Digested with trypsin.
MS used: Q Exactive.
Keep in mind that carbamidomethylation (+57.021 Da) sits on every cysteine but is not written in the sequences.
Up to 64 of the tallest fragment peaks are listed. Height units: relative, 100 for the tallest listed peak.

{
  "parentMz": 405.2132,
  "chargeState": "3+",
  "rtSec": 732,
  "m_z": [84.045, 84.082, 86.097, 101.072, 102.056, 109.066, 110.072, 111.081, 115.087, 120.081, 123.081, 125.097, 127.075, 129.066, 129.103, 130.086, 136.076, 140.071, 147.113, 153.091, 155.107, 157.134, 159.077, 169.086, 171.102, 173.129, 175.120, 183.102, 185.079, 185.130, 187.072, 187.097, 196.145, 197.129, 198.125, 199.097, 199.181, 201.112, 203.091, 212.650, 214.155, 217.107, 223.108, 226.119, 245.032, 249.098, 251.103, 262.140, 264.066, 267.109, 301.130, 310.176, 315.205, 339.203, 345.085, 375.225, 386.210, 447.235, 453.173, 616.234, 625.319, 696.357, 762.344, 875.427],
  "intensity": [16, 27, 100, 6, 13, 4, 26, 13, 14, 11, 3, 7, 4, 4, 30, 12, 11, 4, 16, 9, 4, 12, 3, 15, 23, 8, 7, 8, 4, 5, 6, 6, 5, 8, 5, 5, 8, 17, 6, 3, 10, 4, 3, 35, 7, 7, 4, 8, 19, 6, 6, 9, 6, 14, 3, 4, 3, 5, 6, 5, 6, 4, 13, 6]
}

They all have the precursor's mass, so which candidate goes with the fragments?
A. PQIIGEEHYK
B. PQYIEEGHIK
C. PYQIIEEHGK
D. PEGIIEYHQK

Answer: A (PQIIGEEHYK). Ion matches (b and y): 7 for A, 2 for B, 2 for C and 1 for D.

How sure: confident, 99%
Marked peaks: 84.045 Imm-E-H2O, 84.082 Imm-K-NH3, 86.097 Imm-L/I, 101.072 Imm-Q, 102.056 Imm-E, 110.072 Imm-H, 129.103 y1-H2O, 130.086 y1-NH3, 136.076 Imm-Y, 147.113 y1, 198.125 a2, 226.119 b2, 310.176 y2, 339.203 b3, 447.235 y3, 453.173 int. GEEH, 762.344 y6, 875.427 y7